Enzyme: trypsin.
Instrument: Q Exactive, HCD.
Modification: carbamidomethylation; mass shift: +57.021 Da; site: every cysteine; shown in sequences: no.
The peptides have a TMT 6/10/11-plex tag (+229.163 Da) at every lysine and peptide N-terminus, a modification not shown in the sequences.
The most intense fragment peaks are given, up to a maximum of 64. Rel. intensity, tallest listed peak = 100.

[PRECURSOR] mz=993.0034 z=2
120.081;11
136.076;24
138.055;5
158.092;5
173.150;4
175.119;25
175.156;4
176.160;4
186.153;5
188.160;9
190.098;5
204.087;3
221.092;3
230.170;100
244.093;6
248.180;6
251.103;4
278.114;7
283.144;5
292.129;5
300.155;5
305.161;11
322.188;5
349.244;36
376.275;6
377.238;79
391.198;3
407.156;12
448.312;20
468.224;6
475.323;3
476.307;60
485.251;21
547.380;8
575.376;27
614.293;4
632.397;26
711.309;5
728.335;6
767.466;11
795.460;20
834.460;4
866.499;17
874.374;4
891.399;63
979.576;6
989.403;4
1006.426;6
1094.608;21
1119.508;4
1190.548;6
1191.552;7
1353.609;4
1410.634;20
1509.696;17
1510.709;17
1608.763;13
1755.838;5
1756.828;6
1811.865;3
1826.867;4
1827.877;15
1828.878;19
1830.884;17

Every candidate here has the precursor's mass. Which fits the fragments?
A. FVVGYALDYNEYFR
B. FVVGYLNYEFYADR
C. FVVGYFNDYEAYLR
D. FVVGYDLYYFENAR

A. Totals of matched b and y ions: 21 for A, 11 for B, 11 for C and 11 for D.

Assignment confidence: 99%
Ion assignments:
m/z 120.081: immonium F
m/z 136.076: immonium Y
m/z 158.092: y1-NH3
m/z 175.119: y1
m/z 221.092: GY internal
m/z 230.170: intact tag
m/z 244.093: NE internal
m/z 278.114: YN internal
m/z 292.129: GYA internal
m/z 300.155: ALD internal
m/z 305.161: y2-NH3
m/z 322.188: y2
m/z 349.244: a1
m/z 377.238: b1
m/z 391.198: VGYA internal
m/z 407.156: YNE internal
m/z 448.312: a2
m/z 468.224: y3-NH3
m/z 476.307: b2
m/z 485.251: y3
m/z 547.380: a3
m/z 575.376: b3
m/z 614.293: y4
m/z 632.397: b4
m/z 711.309: y5-NH3
m/z 728.335: y5
m/z 767.466: a5
m/z 795.460: b5
m/z 866.499: b6
m/z 874.374: y6-NH3
m/z 891.399: y6
m/z 979.576: b7
m/z 989.403: y7-NH3
m/z 1006.426: y7
m/z 1094.608: b8
m/z 1119.508: y8
m/z 1190.548: y9
m/z 1191.552: y9 M+1
m/z 1353.609: y10
m/z 1410.634: y11
m/z 1509.696: y12
m/z 1510.709: y12 M+1
m/z 1608.763: y13